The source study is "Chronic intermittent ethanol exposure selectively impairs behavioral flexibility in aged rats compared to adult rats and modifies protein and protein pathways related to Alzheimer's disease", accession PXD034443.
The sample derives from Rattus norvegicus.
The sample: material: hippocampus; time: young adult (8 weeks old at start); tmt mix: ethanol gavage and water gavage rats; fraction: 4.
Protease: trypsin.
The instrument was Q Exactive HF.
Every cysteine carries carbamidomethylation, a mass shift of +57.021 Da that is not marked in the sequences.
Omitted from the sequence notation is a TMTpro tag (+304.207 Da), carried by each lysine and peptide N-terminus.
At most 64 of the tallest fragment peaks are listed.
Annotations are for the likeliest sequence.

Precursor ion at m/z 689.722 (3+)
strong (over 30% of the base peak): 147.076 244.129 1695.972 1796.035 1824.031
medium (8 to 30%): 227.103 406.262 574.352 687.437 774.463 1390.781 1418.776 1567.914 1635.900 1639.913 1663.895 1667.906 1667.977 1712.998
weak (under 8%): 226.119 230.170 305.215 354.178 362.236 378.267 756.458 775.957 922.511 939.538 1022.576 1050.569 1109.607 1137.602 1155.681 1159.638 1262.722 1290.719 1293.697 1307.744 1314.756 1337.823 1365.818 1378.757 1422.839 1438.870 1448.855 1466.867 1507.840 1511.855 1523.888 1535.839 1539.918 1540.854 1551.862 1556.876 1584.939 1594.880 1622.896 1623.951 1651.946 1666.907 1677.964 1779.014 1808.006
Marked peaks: 147.076 (y1), 226.119 (y2-18), 227.103 (y2-17), 244.129 (y2), 305.215 (cleaved tag), 354.178 (y3-18), 378.267 (a1), 406.262 (b1), 574.352 (b3), 687.437 (b4), 756.458 (b5-18), 774.463 (b5), 1050.569 (y9-18), 1155.681 (b8), 1293.697 (y11), 1337.823 (a10), 1365.818 (b10), 1438.870 (a11), 1448.855 (b11-18), 1466.867 (b11), 1539.918 (a12), 1567.914 (b12), 1667.977 (a13), 1677.964 (b13-18), 1695.972 (b13), 1796.035 (a14), 1824.031 (b14)
Peptide call: TPALSPQRPLTTQQPQ (prob. 0.99)
Modifications: only the fixed ones; Calculated mass: 2066.1445 Da; Intensity explained: 67%; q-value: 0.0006; Protein: Synapsin-2 (Syn2, Q63537); Residues: 422-437; Organism: Rattus norvegicus; Precursor neutral mass: 2066.144 Da